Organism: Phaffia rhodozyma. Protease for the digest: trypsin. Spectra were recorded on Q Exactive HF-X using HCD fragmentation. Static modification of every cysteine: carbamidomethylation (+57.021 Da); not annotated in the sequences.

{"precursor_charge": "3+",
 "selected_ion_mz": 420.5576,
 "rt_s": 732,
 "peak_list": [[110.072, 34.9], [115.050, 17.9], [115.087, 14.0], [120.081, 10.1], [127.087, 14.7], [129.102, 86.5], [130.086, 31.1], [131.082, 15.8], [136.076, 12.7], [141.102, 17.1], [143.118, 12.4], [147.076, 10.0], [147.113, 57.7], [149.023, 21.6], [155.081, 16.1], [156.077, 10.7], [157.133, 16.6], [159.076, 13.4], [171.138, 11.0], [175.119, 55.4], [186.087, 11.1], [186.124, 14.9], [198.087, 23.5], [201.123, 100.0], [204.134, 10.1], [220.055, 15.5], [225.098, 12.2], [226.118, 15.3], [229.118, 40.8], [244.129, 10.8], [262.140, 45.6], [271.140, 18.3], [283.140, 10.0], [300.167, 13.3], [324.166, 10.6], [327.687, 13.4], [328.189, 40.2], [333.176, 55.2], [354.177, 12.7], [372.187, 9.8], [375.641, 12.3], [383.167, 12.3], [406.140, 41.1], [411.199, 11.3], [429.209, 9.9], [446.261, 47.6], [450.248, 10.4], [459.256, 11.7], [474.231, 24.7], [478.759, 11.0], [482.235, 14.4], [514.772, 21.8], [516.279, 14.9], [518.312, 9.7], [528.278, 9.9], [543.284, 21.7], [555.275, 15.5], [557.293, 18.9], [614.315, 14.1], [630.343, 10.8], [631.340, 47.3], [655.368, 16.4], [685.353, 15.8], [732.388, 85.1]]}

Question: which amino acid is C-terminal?
Lysine (K).

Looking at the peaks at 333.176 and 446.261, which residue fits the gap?
The gap equals 113.085 and corresponds to leucine or isoleucine (L/I), which has a residue mass of 113.084.

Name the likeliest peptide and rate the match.
  VEGK(+114.04)TGQLADK | 0.99

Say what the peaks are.
129.102,y1-H2O
130.086,y1-NH3
131.082,internal-TG-CO
147.113,y1
159.076,internal-TG
186.087,internal-GQ
201.123,a2
229.118,b2
244.129,y2-H2O
262.140,y2
300.167,internal-GK(+114.04)
333.176,y3
411.199,internal-EGK(+114.04)-H2O
429.209,internal-EGK(+114.04)
446.261,y4
478.759,y8-H2O++
516.279,y9++
528.278,b4
557.293,y5-NH3
614.315,y6-NH3
631.340,y6
732.388,y7

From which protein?
Large ribosomal subunit protein eL22 (A0A0F7SG15), residues 44 to 54.

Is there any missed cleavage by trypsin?
No.